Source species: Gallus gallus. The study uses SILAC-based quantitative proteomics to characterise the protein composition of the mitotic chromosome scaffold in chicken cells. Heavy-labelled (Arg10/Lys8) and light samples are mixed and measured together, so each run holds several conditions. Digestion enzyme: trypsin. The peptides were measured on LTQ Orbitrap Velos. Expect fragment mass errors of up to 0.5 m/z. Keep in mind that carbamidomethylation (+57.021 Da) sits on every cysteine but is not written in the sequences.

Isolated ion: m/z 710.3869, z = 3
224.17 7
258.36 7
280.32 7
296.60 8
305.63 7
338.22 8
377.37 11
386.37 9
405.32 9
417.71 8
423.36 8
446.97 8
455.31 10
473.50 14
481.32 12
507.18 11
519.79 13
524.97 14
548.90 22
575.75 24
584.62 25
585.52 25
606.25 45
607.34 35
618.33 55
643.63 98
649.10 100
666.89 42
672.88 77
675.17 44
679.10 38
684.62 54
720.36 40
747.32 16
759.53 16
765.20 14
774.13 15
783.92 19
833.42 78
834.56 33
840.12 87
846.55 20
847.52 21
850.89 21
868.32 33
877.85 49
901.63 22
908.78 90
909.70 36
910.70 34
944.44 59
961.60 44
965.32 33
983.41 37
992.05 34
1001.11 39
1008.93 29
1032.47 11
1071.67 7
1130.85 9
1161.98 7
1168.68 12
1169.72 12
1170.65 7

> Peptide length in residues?
Peptide length = 18 residues.

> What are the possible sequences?
1) ISLHNHLESHKLTNKTEK, 99%

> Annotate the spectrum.
377.37 is y3, 720.36 is y6, 833.42 is y7, 961.60 is y8, 481.32 is y8++, 840.12 is y14++, 908.78 is y15++, 606.25 is y15+++, 965.32 is y16++, 1008.93 is y17++, 672.88 is y17+++, 944.44 is b8, 1168.68 is b10, 649.10 is b11++, 992.05 is b17++, 774.13 is y13-H2O++, 507.18 is b9-H2O++, 575.75 is b10-H2O++, 584.62 is b10++ or y10-H2O++, 834.56 is y7 iso1

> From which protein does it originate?
Zinc finger protein X-linked (ZFX, F1NQX8), residues 458 to 475; it is shared, with other genes numbering 2.